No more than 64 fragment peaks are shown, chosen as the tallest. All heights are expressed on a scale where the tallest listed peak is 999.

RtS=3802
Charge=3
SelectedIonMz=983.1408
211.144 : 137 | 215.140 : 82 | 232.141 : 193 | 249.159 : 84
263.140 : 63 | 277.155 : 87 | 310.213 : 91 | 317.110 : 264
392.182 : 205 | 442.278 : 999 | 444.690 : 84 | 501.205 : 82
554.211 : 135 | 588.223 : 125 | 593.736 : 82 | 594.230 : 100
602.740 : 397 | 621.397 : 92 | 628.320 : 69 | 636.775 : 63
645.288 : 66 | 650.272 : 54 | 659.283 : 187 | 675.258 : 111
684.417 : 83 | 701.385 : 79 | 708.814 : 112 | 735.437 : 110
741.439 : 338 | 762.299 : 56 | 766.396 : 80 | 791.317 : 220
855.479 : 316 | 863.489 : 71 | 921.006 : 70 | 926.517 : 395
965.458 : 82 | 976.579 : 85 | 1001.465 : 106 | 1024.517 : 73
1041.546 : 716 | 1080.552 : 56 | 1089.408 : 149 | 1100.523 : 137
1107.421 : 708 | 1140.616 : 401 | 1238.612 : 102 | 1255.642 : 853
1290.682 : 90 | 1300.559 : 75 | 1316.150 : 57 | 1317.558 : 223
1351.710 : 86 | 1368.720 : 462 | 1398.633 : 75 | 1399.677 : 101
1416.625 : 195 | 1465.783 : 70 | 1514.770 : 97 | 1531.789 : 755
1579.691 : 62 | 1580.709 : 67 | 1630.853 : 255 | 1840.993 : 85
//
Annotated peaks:
232.141  y2 +GR
442.278  y4 +PL
684.417  y5 +K[GG]
741.439  y6 +G
855.479  y7 +N
926.517  y8 +A
1041.546  y9 +D
1140.616  y10 +V
1255.642  y11 +D
628.320  y11^2+
1368.720  y12 +L
1531.789  y13 +Y
766.396  y13^2+
1630.853  y14 +V
1840.993  y16 +PL
921.006  y16^2+
1316.150  y25^2+
317.110  b4
588.223  b7 +PSS
675.258  b8 +S
762.299  b9 +S
1107.421  b13
1317.558  b15 +PL
1416.625  b16 +V
1579.691  b17 +Y
1024.517  y9-17
1238.612  y11-17
1351.710  y12-17
1514.770  y13-17
1089.408  b13-18
211.144  PL internal
249.159  YL-28 internal
263.140  VY internal
277.155  YL internal
310.213  PLV internal
392.182  YLD internal
701.385  PLVYLD internal
Best match: GSGDPSSSSSSGNPLVYLDVDANGK[GG]PLGR [0.99]
PTMs: a diglycine remnant of ubiquitin on K25
Molecular formula: C122H195N37O48
Calculated monoisotopic mass: 2946.3955 Da
Intensity explained: 76%
Cleavages seen: 17 of 28
Taxon: Homo sapiens

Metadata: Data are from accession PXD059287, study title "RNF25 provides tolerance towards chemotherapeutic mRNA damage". The biological source of the sample is Homo sapiens. Conditions of this sample: strain: HAP1; material: cells; dose: 5 µM; time: 4 hours; extract: diGly (ubiquitin remnant) peptide enrichment. For digestion, trypsin was used. Instrument: Q Exactive Plus, HCD.